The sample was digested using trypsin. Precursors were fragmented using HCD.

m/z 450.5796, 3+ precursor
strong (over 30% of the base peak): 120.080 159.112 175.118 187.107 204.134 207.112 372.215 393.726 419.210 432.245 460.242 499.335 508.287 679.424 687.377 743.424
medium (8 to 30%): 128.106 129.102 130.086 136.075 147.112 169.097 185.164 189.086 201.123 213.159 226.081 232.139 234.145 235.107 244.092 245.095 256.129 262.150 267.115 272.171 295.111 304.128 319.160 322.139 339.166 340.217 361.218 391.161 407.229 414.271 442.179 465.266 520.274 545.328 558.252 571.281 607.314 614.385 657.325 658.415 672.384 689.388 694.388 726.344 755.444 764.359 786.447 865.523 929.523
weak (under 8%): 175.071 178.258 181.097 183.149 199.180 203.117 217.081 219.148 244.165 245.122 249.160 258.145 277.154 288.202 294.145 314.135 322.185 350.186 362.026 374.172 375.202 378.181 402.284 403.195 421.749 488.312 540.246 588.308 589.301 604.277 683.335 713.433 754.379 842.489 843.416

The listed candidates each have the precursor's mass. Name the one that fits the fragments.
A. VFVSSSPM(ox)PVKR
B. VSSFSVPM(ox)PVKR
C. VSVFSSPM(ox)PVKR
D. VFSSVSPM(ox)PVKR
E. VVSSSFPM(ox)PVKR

B = VSSFSVPM(ox)PVKR. Matches (b and y ions) = 8 for A, 12 for B, 9 for C, 10 for D and 8 for E.

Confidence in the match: 99%
Assigned peaks: 120.080 is F immonium, 159.112 is a2, 169.097 is b2-H2O, 175.118 is y1, 187.107 is b2, 256.129 is b3-H2O, 304.128 is SSF-H2O internal, 322.139 is SSF internal, 340.217 is y6-CH4SO^2+, 372.215 is y6^2+, 402.284 is y3, 403.195 is b4-H2O, 421.749 is y7^2+, 465.266 is y8^2+, 499.335 is y4, 588.308 is b11^2+, 589.301 is b6-H2O, 607.314 is b6, 679.424 is y6-CH4SO, 743.424 is y6, 842.489 is y7, 865.523 is y8-CH4SO, 929.523 is y8